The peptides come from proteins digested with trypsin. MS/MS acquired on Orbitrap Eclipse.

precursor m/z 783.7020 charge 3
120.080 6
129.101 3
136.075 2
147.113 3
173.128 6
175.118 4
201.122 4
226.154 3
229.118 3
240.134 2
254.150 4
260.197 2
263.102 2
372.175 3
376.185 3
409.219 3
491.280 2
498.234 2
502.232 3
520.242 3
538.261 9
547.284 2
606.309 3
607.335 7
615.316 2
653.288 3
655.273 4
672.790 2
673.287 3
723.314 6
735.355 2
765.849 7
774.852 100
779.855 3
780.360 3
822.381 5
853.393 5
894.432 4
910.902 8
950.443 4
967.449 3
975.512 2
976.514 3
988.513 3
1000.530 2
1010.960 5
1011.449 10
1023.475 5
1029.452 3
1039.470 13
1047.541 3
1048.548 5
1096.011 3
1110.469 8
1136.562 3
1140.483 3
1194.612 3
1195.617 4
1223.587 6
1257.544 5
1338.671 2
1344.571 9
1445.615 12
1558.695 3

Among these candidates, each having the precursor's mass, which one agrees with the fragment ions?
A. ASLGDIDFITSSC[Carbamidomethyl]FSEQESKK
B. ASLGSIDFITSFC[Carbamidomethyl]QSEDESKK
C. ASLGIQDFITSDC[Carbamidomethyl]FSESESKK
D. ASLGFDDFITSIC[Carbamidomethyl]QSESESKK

B, sequence ASLGSIDFITSFC[Carbamidomethyl]QSEDESKK.

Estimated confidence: 99%
Matched peaks:
mz,ion
147.113,y1+ +K
491.280,y4+ +ESK
606.309,y5+ +D
735.355,y6+ +E
822.381,y7+ +S
950.443,y8+ +Q
1110.469,y9+ +C[Carbamidomethyl]
1257.544,y10+ +F
1344.571,y11+ +S
672.790,y11++
1445.615,y12+ +T
723.314,y12++
1558.695,y13+ +I
779.855,y13++
853.393,y14++ +F
910.902,y15++ +D
967.449,y16++ +I
1010.960,y17++ +S
1039.470,y18++ +G
1096.011,y19++ +L
129.101,y1-H2O+
254.150,b3-H2O+
376.185,internal IDF
120.080,immonium F
673.287,y11++ 13C
780.360,y13++ 13C